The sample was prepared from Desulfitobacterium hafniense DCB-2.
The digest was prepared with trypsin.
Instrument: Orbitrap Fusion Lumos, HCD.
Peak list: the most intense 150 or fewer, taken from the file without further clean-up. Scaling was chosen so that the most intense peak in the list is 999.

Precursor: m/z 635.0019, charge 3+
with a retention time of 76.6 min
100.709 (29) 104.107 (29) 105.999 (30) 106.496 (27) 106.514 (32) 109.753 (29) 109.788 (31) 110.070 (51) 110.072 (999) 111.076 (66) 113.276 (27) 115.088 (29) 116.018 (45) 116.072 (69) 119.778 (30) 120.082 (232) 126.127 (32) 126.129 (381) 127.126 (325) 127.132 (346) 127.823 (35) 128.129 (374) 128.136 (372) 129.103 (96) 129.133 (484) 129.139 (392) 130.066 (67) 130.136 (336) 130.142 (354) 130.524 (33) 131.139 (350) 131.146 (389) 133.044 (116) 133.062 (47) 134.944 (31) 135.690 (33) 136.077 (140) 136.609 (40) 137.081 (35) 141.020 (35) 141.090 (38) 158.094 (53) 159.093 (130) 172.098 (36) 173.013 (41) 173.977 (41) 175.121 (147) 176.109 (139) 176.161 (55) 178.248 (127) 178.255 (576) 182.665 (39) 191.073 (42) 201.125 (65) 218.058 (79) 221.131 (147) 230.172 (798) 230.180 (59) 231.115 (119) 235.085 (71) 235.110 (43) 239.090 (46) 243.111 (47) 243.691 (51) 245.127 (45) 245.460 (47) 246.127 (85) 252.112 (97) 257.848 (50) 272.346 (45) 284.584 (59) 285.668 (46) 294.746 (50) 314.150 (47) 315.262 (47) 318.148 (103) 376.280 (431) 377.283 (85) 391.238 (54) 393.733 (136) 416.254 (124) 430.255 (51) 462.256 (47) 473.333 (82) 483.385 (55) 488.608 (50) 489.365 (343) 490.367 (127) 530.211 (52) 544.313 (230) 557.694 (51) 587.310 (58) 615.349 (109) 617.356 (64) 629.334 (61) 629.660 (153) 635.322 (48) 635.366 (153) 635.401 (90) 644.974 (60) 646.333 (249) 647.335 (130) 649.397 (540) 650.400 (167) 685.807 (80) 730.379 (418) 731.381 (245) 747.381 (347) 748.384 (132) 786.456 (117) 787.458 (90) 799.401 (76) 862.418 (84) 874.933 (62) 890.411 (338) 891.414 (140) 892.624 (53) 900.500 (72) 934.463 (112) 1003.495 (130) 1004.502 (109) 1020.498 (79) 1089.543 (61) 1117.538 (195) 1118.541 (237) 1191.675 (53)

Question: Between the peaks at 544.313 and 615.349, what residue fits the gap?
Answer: The step is 71.036; alanine (A) has residue mass 71.037 and matches it.

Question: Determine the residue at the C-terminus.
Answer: K = lysine.

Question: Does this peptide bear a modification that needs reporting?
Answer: Yes, it carries a TMT 6/10/11-plex tag on the N-terminus, carbamidomethylation on C5, carbamidomethylation on C9 and a TMT 6/10/11-plex tag on K11.

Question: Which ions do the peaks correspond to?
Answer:
  110.072 H immonium
  111.076 H immonium iso1
  126.127 reporter
  126.129 reporter
  127.126 reporter
  127.132 reporter
  128.129 reporter
  128.136 reporter
  129.133 reporter
  129.139 reporter
  130.136 reporter
  130.142 reporter
  131.139 reporter
  131.146 reporter
  133.044 C(cam) immonium
  159.093 W immonium
  230.172 intact tag
  376.280 y1
  377.283 y1 iso1
  393.733 y4^2+
  416.254 b1
  489.365 y2
  490.367 y2 iso1
  544.313 b2
  587.310 y7^2+
  615.349 b3
  649.397 y3
  650.400 y3 iso1
  730.379 b4
  731.381 b4 iso1
  786.456 y4
  787.458 y4 iso1
  862.418 a5
  890.411 b5
  891.414 b5 iso1
  900.500 y5
  1003.495 b6
  1004.502 b6 iso1
  1089.543 a7
  1117.538 b7
  1118.541 b7 iso1

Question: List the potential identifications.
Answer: (tmt)-WQADC(cam)LNHC(cam)IK(tmt) 99%

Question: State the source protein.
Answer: Type I phosphodiesterase/nucleotide pyrophosphatase (Dhaf_4910, B8G0G8), residues 395 to 405.